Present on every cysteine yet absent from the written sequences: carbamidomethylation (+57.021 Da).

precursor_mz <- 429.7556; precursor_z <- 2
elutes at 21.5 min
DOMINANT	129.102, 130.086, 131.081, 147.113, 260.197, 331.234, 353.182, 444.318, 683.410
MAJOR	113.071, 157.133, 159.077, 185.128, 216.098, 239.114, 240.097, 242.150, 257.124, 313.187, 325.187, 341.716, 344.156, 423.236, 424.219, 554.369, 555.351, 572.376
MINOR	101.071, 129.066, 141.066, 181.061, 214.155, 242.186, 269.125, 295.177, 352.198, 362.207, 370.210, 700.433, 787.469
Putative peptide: ASQQLALK
Confidence: near certain
Monoisotopic mass: 857.4971 Da
Mass error: -0.5 ppm
Explained intensity: 74%
Bonds covered: 7 of 7
Fragment ions: {"y1": 147.11, "y3": 331.23, "a2": 131.08, "y2": 260.20, "y1-H2O": 129.10, "y1-NH3": 130.09, "y4": 444.32, "y6-NH3": 683.41, "y5-NH3": 555.35, "b2": 159.08, "y5": 572.38, "internal QLA": 313.19, "internal SQ": 216.10, "internal QL": 242.15, "internal QQ": 257.12, "internal SQQ": 344.16, "internal LA": 185.13, "internal LA-CO": 157.13, "y7": 787.47, "imm. Q": 101.07, "b2-H2O": 141.07, "y6": 700.43, "internal QL-CO": 214.16, "internal QQL": 370.21, "y2-H2O": 242.19, "b3-H2O": 269.13}

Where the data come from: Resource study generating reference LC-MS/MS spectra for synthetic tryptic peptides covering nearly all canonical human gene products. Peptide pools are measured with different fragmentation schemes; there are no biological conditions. Sample conditions: run type: standard. The experiment used HCD for fragmentation. No biological sample was used; the peptides were synthesised.